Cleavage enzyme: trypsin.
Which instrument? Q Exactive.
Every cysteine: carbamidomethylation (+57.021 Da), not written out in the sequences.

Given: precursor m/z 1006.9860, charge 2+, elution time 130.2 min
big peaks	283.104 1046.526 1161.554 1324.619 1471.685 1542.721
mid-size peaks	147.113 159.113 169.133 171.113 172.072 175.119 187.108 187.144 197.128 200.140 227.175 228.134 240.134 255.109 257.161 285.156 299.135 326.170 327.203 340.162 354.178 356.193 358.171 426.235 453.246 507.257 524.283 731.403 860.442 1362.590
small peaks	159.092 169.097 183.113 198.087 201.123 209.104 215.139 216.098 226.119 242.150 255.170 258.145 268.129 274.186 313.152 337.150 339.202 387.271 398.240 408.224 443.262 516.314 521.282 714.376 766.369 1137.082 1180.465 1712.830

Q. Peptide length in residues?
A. Number of residues: 17.

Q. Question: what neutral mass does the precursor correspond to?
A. It comes to 2011.957 Da, via (m/z − 1.00728) × 2.

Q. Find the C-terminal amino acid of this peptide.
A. That is arginine (R).

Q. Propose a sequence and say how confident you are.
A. SVNGLAFYDWENTELVR, high, 99%

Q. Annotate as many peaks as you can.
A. y11 = 1471.685, y12 = 1542.721, y10 = 1324.619, y9 = 1161.554, y8 = 1046.526, internal NG = 172.072, y1 = 175.119, internal NGL = 285.156, b4 = 358.171, y6 = 731.403, a2 = 159.113, b6-H2O = 524.283, b4-H2O = 340.162, internal NGLA = 356.193, y2-NH3 = 257.161, b5-H2O = 453.246, b2 = 187.108, y7 = 860.442, internal GL = 171.113, immonium W = 159.092, y3 = 387.271, internal NT = 216.098, y14 = 1712.830, y4 = 516.314, y2 = 274.186, y6-NH3 = 714.376, internal NT-H2O = 198.087, b2-H2O = 169.097, internal GLA = 242.150

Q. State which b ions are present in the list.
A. b2 and b4.

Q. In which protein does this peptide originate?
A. Coatomer subunit beta' (copb2, A0A8C4EJ59), residues 443 to 459.